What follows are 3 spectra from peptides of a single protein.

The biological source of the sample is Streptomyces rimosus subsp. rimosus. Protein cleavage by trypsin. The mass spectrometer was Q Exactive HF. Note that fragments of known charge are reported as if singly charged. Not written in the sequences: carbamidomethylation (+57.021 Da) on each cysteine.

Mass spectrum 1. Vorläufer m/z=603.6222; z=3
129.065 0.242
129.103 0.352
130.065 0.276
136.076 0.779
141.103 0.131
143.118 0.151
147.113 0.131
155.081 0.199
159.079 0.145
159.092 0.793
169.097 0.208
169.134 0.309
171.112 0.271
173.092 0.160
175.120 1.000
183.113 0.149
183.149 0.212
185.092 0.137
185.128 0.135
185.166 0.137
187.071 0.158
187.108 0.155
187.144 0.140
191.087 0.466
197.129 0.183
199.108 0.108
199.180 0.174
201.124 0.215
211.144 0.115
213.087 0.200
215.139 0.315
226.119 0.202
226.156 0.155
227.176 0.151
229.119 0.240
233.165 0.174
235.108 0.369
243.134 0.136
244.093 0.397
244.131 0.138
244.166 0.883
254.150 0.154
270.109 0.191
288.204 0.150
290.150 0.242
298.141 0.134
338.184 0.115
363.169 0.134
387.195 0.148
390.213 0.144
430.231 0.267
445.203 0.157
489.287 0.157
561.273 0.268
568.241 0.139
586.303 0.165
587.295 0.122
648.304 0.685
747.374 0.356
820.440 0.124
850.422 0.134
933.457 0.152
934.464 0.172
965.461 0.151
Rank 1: GADFVATDVWVSMGEPK
Match probability: 0.99
Labelled peaks: y1 = 147.11, y2 = 244.17, y3^2+ = 187.11, y4 = 430.23, y6 = 648.30, y7 = 747.37, y8 = 933.46, b2 = 129.07, b3 = 244.09, b6 = 561.27, y1-H2O = 129.10, y2-H2O = 226.16, immonium W = 159.09, y8 iso1 = 934.46

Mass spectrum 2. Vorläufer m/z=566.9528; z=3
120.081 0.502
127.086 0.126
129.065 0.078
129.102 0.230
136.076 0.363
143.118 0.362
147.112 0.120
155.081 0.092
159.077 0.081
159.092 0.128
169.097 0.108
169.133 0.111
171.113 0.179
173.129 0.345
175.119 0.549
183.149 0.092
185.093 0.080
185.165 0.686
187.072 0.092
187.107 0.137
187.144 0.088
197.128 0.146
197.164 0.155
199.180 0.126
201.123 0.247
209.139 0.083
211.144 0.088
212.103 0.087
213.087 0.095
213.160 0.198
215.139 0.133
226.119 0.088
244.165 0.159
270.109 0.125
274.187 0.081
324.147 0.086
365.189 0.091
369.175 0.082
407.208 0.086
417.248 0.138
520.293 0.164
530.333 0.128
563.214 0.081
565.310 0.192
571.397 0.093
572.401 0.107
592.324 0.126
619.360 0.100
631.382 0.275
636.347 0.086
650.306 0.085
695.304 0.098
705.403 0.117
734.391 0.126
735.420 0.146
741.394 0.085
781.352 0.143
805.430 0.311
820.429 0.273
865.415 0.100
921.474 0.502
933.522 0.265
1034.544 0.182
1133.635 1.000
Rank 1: WHPTQMLADVLTMR
Match probability: 0.99
Labelled peaks: y1 = 175.12, y3 = 407.21, y4 = 520.29, y5 = 619.36, y6 = 734.39, y7 = 805.43, b2 = 324.15, b5 = 650.31, b6 = 781.35, immonium W = 159.09

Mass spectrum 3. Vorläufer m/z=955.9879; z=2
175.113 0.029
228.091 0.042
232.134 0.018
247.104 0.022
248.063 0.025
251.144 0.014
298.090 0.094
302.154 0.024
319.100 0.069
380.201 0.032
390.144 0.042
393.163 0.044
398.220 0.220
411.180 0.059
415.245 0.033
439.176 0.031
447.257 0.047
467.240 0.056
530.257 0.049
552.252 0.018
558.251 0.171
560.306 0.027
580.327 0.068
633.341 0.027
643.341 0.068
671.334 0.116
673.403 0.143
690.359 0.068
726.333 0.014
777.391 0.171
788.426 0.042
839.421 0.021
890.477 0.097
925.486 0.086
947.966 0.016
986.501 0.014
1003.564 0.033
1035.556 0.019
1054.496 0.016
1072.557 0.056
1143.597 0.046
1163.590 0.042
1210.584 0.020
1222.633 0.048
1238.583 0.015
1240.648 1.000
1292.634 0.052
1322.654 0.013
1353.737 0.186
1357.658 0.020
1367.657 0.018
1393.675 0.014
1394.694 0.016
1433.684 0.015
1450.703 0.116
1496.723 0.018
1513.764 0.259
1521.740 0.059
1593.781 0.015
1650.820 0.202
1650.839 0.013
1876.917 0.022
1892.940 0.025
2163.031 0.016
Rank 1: FLHCLPAFHDLGTAVGR
Match probability: 0.99
Labelled peaks: y7 = 673.40, y8 = 788.43, y9 = 925.49, y10 = 1072.56, y11 = 1143.60, y12 = 1240.65, y13 = 1353.74, y14 = 1513.76, y15 = 1650.82, b3 = 398.22, b4 = 558.25, b5 = 671.33, b7 = 839.42, b8 = 986.50, b10 = 1238.58, y12-H2O = 1222.63, y14-NH3 = 1496.72, a4 = 530.26, a5 = 643.34, a10 = 1210.58, int(LHC) = 411.18

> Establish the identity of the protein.
Ornithine carbamoyltransferase (argF, A0ABY3YWB8).

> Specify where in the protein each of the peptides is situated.
WHPTQMLADVLTMR (134-147), GADFVATDVWVSMGEPK (226-242), FLHCLPAFHDLGTAVGR (272-288).

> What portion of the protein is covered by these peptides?
The peptides include 48 of the 335 residues of the protein (14%).